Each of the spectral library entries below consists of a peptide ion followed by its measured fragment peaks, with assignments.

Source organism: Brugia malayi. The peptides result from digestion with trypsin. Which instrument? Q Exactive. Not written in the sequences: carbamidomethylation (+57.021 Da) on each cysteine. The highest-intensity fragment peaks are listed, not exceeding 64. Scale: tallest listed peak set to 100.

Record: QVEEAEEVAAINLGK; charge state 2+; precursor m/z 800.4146
[101.071, 8.8] a1
[102.055, 37.6] immonium E
[129.102, 18.5] y1-H2O
[130.050, 7.9]
[130.086, 6.3] y1-NH3
[138.091, 10.7]
[147.112, 11.4] y1
[155.118, 8.4]
[173.092, 5.7] internal EA-CO
[175.119, 7.0]
[182.128, 21.2]
[183.113, 72.3]
[200.139, 75.7] a2
[201.087, 15.0] internal EA
[201.123, 5.6] internal VE-CO
[204.134, 30.6] y2
[210.123, 12.2] b2-H2O
[211.107, 26.8] b2-NH3
[228.134, 35.2] b2
[229.118, 6.4] internal VE
[231.098, 8.6] internal EE-CO
[241.082, 26.3] internal EE-H2O
[259.092, 35.6] internal EE
[299.171, 8.7] internal AIN
[312.119, 16.4] internal EEA-H2O
[312.155, 5.7]
[317.218, 15.4] y3
[330.129, 24.3] internal EEA
[339.166, 13.2] b3-H2O
[340.150, 21.6] b3-NH3
[357.176, 10.8] b3
[358.159, 6.8] internal VEE
[414.234, 10.5] y4-NH3
[429.197, 7.4] internal VEEA
[431.261, 47.8] y4
[441.160, 5.4]
[459.172, 4.9] internal EEAE
[468.207, 8.4] b4-H2O
[469.192, 22.5] b4-NH3
[486.219, 8.9] b4
[500.235, 5.3]
[539.246, 6.8] b5-H2O
[540.229, 19.7] b5-NH3
[544.345, 22.1] y5
[557.253, 6.0] b5
[615.381, 30.7] y6
[669.268, 13.2] b6-NH3
[686.294, 7.4] b6
[686.418, 55.2] y7
[785.485, 20.6] y8
[791.408, 100.0] p-H2O²⁺
[797.327, 7.6] b7-H2O
[798.315, 10.2] b7-NH3
[815.340, 5.2] b7
[896.397, 5.9] b8-H2O
[897.381, 9.4] b8-NH3
[914.531, 26.7] y9
[967.436, 5.0] b9-H2O
[968.416, 5.3] b9-NH3
[1043.570, 38.6] y10
[1114.609, 22.9] y11
[1169.565, 6.4] b11
[1243.641, 10.8] y12
[1372.695, 39.1] y13
Match probability: 0.99

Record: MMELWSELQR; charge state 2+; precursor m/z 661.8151
[101.071, 34.8] immonium Q
[102.055, 24.6] immonium E
[104.053, 82.4] immonium M
[110.071, 100.0]
[115.086, 9.1]
[116.071, 62.9]
[120.080, 19.3]
[122.071, 9.7]
[127.050, 12.0]
[129.065, 13.6]
[129.102, 35.6]
[130.065, 13.5]
[136.075, 31.5]
[141.102, 11.6]
[142.068, 46.9]
[143.081, 23.4]
[145.060, 16.0]
[147.112, 13.2]
[158.092, 20.7] y1-NH3
[159.091, 52.7] immonium W
[161.091, 30.7]
[171.076, 24.0]
[173.092, 9.9]
[175.118, 64.1] y1
[185.092, 10.7]
[187.089, 92.5]
[189.086, 32.4]
[190.071, 15.2]
[197.128, 13.0]
[199.071, 8.7]
[201.123, 9.1]
[215.138, 21.3]
[216.097, 12.3]
[217.082, 15.7]
[225.122, 9.6]
[226.118, 8.9]
[235.092, 88.9] a2
[237.088, 12.3]
[242.113, 14.5]
[242.149, 12.3]
[243.133, 9.9]
[261.089, 23.9]
[263.087, 64.6] b2
[265.083, 11.1]
[269.124, 9.2]
[286.150, 11.4] y2-NH3
[303.177, 14.7] y2
[361.197, 11.5]
[385.149, 11.3]
[392.129, 52.9] b3
[416.260, 19.1] y3
[426.725, 18.9]
[545.301, 12.5] y4
[632.334, 63.2] y5
[755.388, 10.2]
[815.311, 9.6]
[818.412, 52.8] y6
[819.414, 64.9]
[852.444, 82.1]
[931.497, 20.6] y7
[932.500, 32.1]
[1060.539, 25.7] y8
[1061.545, 51.9]
[1192.577, 10.0]
Match probability: 0.99